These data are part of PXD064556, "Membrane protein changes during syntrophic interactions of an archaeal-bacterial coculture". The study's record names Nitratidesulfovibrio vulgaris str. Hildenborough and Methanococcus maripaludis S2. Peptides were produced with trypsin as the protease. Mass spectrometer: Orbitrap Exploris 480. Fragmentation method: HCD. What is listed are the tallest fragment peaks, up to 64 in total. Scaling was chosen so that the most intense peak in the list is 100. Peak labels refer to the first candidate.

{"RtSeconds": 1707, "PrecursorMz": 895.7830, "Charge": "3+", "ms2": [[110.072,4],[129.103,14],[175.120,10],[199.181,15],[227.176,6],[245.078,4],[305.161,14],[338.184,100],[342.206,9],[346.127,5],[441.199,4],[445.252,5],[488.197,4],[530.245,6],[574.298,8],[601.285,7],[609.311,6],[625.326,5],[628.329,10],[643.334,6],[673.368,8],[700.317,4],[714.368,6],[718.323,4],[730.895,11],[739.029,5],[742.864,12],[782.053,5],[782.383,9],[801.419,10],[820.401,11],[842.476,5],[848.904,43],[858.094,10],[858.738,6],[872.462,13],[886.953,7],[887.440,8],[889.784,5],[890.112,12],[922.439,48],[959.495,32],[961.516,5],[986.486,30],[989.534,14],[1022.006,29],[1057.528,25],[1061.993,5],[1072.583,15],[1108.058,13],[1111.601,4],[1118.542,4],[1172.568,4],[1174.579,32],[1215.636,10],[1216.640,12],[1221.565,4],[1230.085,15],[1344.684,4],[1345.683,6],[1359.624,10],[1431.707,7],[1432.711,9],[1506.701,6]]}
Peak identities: 175.120 [y1], 199.181 [a2], 227.176 [b2], 245.078 [internal DE], 305.161 [y4^2], 338.184 [y2], 342.206 [b3], 346.127 [internal DET], 609.311 [y4], 625.326 [b6-H2O], 628.329 [y10^2], 643.334 [b6], 714.368 [b7], 742.864 [y12^2], 782.053 [y20^3], 782.383 [y20^3 M+1], 848.904 [y14^2], 889.784 [prec-H2O^3], 890.112 [prec-NH3^3], 922.439 [y15^2], 989.534 [b9], 1022.006 [y17^2], 1057.528 [y18^2], 1108.058 [y19^2], 1172.568 [y20^2], 1174.579 [b21^2], 1221.565 [y21-NH3^2], 1230.085 [y21^2]
Proposed sequence: ILDETAAKFPDNDAVVYVDRDYR
Reliability: very high, 99%
Could also be: n/a
PTMs: none | Elemental formula: C119H181N31O40 | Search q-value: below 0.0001 | From protein: AMP-binding enzyme family protein (DVU_3065, Q726P1) | Residues: 14-36 | Species: Nitratidesulfovibrio vulgaris